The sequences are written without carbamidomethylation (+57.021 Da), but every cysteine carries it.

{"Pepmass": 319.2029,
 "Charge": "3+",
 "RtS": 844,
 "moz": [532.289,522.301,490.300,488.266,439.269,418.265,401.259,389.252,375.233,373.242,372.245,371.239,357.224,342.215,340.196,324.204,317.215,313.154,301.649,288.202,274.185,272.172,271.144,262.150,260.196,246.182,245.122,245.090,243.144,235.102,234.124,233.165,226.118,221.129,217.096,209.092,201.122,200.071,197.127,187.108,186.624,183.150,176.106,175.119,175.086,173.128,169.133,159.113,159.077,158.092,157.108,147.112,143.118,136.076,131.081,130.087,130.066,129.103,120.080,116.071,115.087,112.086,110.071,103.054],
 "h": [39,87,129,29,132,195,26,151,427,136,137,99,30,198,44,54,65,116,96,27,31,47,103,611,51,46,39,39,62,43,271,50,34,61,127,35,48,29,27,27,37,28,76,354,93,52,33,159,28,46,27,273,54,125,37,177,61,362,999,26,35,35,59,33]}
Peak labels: 147.112 is y1 +K, 260.196 is y2 +L, 317.215 is y3 +G, 159.113 is y3²⁺, 418.265 is y4 +T, 243.144 is b2 +NK, 342.215 is b3 +V, 439.269 is b4 +P, 129.103 is y1-H2O, 130.087 is y1-NH3, 201.122 is y4-NH3²⁺, 226.118 is b2-NH3, 324.204 is b3-H2O, 340.196 is b7-NH3²⁺
Peptide candidates:
1. NKVPVTGLK 99%
Modifications: none; Formula: C43H78N12O12; Mass error: +0.7 ppm; Bonds covered: 7 of 8; Residues whose order the peaks leave open: N1-K2

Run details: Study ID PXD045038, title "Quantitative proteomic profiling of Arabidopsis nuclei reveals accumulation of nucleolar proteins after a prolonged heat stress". The sample comes from Arabidopsis thaliana. Sample conditions: strain: Col-0; material: seedling nuclei; time: 15-day-old seedlings; medium: MS medium with 1% sucrose; extract: nuclear protein extract. Proteins were digested with trypsin. Instrument used: Q Exactive Plus.